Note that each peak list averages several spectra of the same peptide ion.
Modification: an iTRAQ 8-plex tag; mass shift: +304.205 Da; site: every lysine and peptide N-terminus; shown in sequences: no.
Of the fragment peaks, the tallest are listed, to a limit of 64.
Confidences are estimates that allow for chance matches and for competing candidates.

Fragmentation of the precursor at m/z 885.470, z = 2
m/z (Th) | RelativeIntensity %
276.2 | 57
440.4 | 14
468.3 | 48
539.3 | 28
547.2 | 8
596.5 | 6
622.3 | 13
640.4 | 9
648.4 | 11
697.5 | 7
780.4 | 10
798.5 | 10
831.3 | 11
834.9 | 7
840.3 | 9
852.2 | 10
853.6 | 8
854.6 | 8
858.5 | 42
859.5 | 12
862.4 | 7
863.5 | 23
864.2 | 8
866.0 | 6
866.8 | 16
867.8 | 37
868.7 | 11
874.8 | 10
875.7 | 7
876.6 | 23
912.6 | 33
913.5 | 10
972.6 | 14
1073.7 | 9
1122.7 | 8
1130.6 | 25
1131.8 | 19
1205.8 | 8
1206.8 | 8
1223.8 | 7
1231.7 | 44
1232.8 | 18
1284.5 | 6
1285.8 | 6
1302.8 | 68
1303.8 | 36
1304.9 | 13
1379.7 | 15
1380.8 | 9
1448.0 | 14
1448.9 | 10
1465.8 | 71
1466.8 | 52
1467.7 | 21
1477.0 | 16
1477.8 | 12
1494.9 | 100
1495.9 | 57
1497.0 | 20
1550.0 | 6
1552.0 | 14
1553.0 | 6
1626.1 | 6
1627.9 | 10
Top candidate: YATGTNPLTGVDTR - 99%
Mods: only the fixed ones; Chemical formula: C69[13C]7H124N21[15N]O26; Calculated monoisotopic mass: 1768.9262 Da; Species: Arabidopsis thaliana; Stretches of unproven order: P7-L8, G10-V11, T13-R14
Interpreted peaks: 276.2 [y2]; 547.2 [y5]; 648.4 [y6]; 858.5 [y8]; 972.6 [y9]; 1073.7 [y10]; 1130.6 [y11]; 1231.7 [y12]; 1302.8 [y13]; 468.3 [b1]; 539.3 [b2]; 640.4 [b3]; 697.5 [b4]; 798.5 [b5]; 912.6 [b6]; 1122.7 [b8]; 1223.8 [b9]; 1379.7 [b11]; 1494.9 [b12]; 622.3 [b3-H2O]; 780.4 [b5-H2O]; 1205.8 [b9-H2O]; 440.4 [a1]; 876.6 [prec-H2O(2+)]; 859.5 [y8 iso1]; 913.5 [b6 iso1]; 1131.8 [y11 iso1]; 1232.8 [y12 iso1]; 1303.8 [y13 iso1]; 1380.8 [b11 iso1]; 1495.9 [b12 iso1]

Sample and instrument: Sample species: Arabidopsis thaliana. Peptides were fragmented with CID. MS2 resolution: low (0.5 m/z tolerance).